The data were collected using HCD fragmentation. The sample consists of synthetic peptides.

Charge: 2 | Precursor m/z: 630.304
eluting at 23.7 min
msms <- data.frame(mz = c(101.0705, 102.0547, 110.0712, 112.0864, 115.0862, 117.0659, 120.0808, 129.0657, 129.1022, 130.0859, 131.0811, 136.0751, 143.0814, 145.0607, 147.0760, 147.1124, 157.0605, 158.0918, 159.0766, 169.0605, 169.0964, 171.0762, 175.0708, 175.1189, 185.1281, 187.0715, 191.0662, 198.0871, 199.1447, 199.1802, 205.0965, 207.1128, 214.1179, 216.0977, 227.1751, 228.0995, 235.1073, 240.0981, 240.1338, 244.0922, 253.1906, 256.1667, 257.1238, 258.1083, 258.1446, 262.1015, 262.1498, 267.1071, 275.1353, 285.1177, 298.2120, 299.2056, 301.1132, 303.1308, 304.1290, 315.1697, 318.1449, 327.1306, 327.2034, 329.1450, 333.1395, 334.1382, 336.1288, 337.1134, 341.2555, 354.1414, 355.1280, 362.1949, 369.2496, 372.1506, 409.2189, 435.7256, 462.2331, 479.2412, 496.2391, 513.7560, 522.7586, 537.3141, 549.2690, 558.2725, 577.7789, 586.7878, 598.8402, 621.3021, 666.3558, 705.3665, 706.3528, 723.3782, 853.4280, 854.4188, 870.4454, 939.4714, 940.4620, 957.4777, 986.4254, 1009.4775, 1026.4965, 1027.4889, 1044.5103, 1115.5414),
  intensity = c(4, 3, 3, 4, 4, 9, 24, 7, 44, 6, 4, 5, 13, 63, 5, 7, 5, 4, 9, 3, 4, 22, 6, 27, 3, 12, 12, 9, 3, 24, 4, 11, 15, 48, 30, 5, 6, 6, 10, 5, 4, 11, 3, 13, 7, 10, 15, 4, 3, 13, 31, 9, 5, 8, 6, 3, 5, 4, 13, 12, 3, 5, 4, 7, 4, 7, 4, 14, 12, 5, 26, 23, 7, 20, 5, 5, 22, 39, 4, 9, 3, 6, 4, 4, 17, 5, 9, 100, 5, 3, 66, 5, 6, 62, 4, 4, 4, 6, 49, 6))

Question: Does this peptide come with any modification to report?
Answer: Negative.

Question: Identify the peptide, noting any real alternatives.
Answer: SGASSFGEKFSR
Assignment confidence: very strong, 99%
Alternative assignments: n/a

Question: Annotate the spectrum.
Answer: 101.0705 [internal-GA-CO]; 102.0547 [imm(E)]; 112.0864 [imm(R-NH3)]; 117.0659 [a2]; 120.0808 [imm(F)]; 129.0657 [internal-GA]; 131.0811 [internal-AS-CO]; 145.0607 [b2]; 147.0760 [internal-SS-CO]; 157.0605 [internal-SS-H2O]; 158.0918 [y1-NH3]; 159.0766 [internal-AS]; 169.0605 [internal-GE-H2O]; 175.0708 [internal-SS]; 175.1189 [y1]; 187.0715 [internal-GE]; 198.0871 [b3-H2O]; 205.0965 [internal-FG]; 207.1128 [internal-SF-CO]; 216.0977 [b3]; 235.1073 [internal-SF]; 240.1338 [internal-EK-H2O]; 258.1446 [internal-EK]; 262.1498 [y2]; 275.1353 [a4]; 285.1177 [b4-H2O]; 303.1308 [b4]; 334.1382 [internal-FGE]; 362.1949 [y6^2]; 372.1506 [b5-H2O]; 409.2189 [y3]; 435.7256 [y7^2]; 462.2331 [internal-FGEK]; 479.2412 [y8^2]; 513.7560 [y9-H2O^2]; 522.7586 [y9^2]; 537.3141 [y4]; 549.2690 [y10-H2O^2]; 558.2725 [y10^2]; 577.7789 [y11-H2O^2]; 586.7878 [y11^2]; 621.3021 [p-H2O^2]; 666.3558 [y5]; 705.3665 [y6-H2O]; 706.3528 [y6-NH3]; 723.3782 [y6]; 870.4454 [y7]; 939.4714 [y8-H2O]; 957.4777 [y8]; 1026.4965 [y9-H2O]; 1027.4889 [y9-NH3]; 1044.5103 [y9]; 1115.5414 [y10]

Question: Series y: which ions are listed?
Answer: y1, y2, y3, y4, y5, y6, y7, y8, y9, y10 and y11.

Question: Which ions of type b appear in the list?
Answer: b2, b3 and b4.

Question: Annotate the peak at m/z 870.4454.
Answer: Ion: y7. m/z: 870.4454. Corresponds to the last 7 residues (FGEKFSR), charge 1+.